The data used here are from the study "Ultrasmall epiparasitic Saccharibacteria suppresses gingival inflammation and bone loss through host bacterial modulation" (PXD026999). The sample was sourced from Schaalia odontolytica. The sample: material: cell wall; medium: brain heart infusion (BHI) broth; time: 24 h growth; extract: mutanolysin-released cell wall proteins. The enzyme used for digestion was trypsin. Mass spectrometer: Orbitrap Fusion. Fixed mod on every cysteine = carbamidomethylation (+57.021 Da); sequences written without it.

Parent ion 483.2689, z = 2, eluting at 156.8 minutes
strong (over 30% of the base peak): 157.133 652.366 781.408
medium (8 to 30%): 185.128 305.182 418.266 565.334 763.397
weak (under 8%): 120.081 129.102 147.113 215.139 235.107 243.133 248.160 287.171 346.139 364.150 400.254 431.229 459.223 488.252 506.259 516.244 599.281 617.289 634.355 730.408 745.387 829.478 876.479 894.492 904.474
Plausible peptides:
1. ALESFLGTK (99%)
Molecular formula: C44H72N10O14
Precursor error: +0.3 ppm
Bonds covered: 8 of 8
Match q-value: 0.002
Protein: Large ribosomal subunit protein uL4 (rplD, A0A0V8RY58)
Organism: Schaalia odontolytica
Observed mass: 964.523 Da
Termini: one end was not made by the enzyme
Identified fragments:
* 120.08 = F immonium
* 129.10 = y1-H2O
* 147.11 = y1
* 157.13 = a2
* 185.13 = b2
* 215.14 = internal LE-CO
* 235.11 = internal SF
* 243.13 = internal LE
* 248.16 = y2
* 287.17 = y3-H2O
* 305.18 = y3
* 346.14 = internal ESF-H2O
* 364.15 = internal ESF
* 400.25 = y4-H2O
* 418.27 = y4
* 565.33 = y5
* 634.36 = y6-H2O
* 652.37 = y6
* 763.40 = y7-H2O
* 781.41 = y7
* 876.48 = y8-H2O
* 894.49 = y8